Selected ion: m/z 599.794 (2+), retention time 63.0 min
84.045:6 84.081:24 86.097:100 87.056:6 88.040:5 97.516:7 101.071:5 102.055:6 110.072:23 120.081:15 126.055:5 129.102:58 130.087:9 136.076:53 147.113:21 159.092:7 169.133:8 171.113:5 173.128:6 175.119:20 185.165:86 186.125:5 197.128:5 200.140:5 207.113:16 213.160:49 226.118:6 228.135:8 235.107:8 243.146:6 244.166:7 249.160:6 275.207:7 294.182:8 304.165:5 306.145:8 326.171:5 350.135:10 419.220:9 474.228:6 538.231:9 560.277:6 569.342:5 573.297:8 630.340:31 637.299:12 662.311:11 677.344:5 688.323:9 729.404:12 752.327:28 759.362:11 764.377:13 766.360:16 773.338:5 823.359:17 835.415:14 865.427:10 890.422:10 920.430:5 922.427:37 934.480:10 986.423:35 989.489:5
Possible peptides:
1) VIYADVSM(+15.99)ER - 0.99
Calculated mass: 1197.5700 Da; Explained intensity: 55%; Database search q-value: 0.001; Order taken from the database: V1-I2, S7-M8
Peak labels:
E-H2O immonium 84.045
L/I immonium 86.097
D immonium 88.040
E immonium 102.055
Y immonium 136.076
y1 175.119
a2 185.165
int YA-CO 207.113
b2 213.160
int YA 235.107
y2 304.165
int YAD 350.135
y4-CH4SO 474.228
y4 538.231
y5-CH4SO 573.297
y5 637.299
y6-CH4SO 688.323
y6 752.327
y7-CH4SO 759.362
y7 823.359
y8-CH4SO 922.427
y8 986.423

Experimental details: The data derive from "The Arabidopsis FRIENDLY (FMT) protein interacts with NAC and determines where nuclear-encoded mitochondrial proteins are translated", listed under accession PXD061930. Sample source (organism): Arabidopsis thaliana. Sample details: material: seedlings; time: 8 days growth, 6 h biotin labelling; medium: liquid medium; extract: streptavidin-purified biotinylated proteins, on-bead trypsin digest. Proteins were subjected to digestion with trypsin. Spectra were acquired on Q Exactive Plus.